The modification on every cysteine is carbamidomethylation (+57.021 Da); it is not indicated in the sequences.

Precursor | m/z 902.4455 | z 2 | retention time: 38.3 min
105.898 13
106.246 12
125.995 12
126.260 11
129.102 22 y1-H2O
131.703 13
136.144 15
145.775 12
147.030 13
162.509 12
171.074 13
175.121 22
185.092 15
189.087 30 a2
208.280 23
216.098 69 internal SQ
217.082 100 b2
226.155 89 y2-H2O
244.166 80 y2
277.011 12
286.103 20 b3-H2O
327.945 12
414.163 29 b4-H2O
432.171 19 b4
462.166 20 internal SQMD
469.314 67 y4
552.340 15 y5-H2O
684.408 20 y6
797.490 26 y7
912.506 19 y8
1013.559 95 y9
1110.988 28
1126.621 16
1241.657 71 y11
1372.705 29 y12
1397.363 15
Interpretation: SESQMDITDINTPKPK
Confidence in the match: 99%
Elemental formula: C75H126N20O29S
Share of listed intensity explained: 75%
Bond coverage: 9 of 15
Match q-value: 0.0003
Species: Homo sapiens
Order not shown by the fragments: S1-E2, S3-Q4, D6-I7, N11-T12, P13-K14, P15-K16

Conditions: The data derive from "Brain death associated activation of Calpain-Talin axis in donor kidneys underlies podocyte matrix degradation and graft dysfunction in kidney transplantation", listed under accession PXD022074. The sample originates from Homo sapiens. Recorded for this sample: run type: fraction series; material: kidney cortex biopsy, pooled; fraction: gel slice 08. The proteins had been digested by trypsin. Analysis was carried out on Q Exactive HF.